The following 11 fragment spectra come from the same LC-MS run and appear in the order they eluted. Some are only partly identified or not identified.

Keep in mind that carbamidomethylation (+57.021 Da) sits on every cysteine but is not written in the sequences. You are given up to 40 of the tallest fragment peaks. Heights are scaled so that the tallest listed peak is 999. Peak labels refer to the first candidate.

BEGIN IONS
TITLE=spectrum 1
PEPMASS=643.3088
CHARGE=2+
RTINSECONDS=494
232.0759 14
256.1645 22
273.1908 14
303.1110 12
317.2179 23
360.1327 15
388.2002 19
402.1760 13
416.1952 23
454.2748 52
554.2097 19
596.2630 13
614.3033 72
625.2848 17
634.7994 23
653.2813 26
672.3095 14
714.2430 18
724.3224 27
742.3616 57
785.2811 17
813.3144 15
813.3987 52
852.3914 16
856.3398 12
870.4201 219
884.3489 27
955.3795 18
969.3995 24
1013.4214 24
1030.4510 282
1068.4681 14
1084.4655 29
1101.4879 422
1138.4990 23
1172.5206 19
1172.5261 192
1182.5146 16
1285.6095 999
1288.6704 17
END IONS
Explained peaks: nothing assigned
Best candidate: no reliable match

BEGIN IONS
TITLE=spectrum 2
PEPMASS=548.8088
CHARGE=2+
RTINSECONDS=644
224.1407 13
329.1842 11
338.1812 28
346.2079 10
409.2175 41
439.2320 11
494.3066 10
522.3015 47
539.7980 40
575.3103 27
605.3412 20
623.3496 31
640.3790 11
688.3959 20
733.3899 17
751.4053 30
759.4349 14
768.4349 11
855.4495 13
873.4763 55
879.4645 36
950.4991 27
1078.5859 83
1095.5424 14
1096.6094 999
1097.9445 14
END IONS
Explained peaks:
575.3103  y5
688.3959  y6 +L
759.4349  y7 +A
338.1812  b3 +LHS
409.2175  b4 +A
522.3015  b5 +L
494.3066  a5
539.7980  precursor-H2O^2
1096.6094  precursor
Best candidate: LHSALSLAER
How sure: 70%
Close rivals: anything else 30%

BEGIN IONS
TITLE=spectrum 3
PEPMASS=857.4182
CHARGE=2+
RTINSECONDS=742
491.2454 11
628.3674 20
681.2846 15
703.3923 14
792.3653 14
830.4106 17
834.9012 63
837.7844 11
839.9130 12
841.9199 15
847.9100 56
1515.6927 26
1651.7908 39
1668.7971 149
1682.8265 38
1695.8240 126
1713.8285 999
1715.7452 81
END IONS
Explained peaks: nothing assigned
Best candidate: no reliable match

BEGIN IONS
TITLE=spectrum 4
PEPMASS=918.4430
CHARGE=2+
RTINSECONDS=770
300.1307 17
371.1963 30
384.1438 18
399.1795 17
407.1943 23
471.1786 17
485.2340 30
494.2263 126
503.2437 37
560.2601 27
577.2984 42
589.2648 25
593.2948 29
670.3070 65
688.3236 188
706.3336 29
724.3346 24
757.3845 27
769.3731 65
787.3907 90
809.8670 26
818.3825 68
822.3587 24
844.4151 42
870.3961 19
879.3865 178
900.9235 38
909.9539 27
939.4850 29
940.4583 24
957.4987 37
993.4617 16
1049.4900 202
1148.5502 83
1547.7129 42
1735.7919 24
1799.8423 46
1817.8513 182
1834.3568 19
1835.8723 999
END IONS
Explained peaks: nothing assigned
Best candidate: no confident match

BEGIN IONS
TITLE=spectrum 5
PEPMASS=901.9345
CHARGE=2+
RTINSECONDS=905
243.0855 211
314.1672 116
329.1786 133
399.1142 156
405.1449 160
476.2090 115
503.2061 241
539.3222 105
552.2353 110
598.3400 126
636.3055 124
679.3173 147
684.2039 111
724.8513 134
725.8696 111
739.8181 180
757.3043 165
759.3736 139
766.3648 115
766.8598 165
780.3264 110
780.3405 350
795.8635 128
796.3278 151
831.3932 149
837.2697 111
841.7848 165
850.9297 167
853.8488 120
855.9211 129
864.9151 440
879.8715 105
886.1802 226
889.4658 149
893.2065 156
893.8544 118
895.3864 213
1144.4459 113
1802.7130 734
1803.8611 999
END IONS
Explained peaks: nothing assigned
Best candidate: no peptide assigned

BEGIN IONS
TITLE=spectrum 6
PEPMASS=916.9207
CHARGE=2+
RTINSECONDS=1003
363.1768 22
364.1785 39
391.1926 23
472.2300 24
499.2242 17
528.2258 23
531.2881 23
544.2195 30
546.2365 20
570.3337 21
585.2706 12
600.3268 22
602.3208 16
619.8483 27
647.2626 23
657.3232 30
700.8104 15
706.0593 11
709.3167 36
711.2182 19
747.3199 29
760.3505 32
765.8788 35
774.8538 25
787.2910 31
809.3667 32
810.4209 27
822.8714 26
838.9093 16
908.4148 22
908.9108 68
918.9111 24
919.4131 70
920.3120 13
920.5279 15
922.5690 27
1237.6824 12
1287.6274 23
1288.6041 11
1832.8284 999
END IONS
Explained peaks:
363.1768  y3 +GMR
809.3667  y7
1287.6274  y11
765.8788  y13^2 +KD
546.2365  b5
585.2706  y10-NH3^2
528.2258  b5-H2O
908.4148  precursor-NH3^2
Best candidate: GMNKDTYTLTMVDGMR
How sure: 55%
Close rivals: anything else 45%

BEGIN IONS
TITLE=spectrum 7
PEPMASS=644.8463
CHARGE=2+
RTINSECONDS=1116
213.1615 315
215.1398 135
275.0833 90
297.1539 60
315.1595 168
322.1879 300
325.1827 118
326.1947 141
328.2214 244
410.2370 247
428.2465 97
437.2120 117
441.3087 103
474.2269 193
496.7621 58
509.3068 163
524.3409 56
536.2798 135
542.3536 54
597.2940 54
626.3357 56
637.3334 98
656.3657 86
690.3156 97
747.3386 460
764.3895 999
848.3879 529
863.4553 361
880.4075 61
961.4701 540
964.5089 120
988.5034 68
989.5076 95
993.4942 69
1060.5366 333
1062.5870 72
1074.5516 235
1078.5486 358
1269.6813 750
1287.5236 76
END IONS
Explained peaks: nothing assigned
Best candidate: unidentified

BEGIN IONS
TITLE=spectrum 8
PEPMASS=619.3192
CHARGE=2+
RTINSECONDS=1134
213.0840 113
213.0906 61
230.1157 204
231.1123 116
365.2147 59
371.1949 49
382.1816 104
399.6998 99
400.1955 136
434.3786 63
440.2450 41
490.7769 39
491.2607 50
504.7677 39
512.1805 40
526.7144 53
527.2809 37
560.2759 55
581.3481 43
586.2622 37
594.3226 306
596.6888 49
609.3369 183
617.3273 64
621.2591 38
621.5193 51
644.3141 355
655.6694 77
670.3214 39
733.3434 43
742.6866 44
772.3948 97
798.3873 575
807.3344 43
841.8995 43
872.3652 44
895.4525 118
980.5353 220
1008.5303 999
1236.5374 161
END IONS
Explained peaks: nothing assigned
Best candidate: unknown

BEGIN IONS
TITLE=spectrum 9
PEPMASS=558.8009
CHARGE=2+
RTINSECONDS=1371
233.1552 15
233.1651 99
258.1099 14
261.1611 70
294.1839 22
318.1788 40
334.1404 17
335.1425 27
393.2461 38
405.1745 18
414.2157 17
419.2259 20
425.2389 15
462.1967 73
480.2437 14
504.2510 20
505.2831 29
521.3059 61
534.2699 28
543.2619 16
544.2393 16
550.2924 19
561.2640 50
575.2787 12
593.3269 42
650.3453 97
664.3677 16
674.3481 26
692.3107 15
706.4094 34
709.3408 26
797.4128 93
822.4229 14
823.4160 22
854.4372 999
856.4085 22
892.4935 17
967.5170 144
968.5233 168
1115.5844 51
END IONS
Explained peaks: nothing assigned
Best candidate: unknown

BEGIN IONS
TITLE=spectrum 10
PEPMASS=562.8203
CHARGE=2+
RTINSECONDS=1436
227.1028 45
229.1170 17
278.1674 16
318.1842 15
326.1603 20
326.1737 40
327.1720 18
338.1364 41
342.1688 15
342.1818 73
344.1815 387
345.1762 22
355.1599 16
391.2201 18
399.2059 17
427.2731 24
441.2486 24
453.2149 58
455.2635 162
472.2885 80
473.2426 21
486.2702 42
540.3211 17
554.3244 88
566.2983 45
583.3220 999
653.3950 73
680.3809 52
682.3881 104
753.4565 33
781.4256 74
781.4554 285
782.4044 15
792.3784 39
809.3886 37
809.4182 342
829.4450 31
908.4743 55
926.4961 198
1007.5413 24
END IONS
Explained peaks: nothing assigned
Best candidate: no confident match

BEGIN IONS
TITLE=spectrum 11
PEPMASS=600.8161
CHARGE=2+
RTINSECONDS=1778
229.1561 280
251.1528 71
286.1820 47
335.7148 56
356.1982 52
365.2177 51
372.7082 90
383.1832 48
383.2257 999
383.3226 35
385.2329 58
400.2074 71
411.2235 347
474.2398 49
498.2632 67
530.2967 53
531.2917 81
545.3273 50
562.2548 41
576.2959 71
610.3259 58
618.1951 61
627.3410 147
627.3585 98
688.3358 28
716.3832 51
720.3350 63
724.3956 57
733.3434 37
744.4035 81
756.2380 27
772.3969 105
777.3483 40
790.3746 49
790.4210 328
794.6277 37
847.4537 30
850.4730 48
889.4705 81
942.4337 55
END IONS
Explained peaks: nothing assigned
Best candidate: not identified

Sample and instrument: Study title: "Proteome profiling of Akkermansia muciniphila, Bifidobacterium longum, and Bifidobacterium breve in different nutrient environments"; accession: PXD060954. Species sampled: Akkermansia muciniphila ATCC BAA-835. The sample: strain: ATCC BAA-835; treatment: monoculture; medium: BHI base medium; material: cell pellet; time: 24 h. Cleavage enzyme: trypsin. Measured on timsTOF Pro.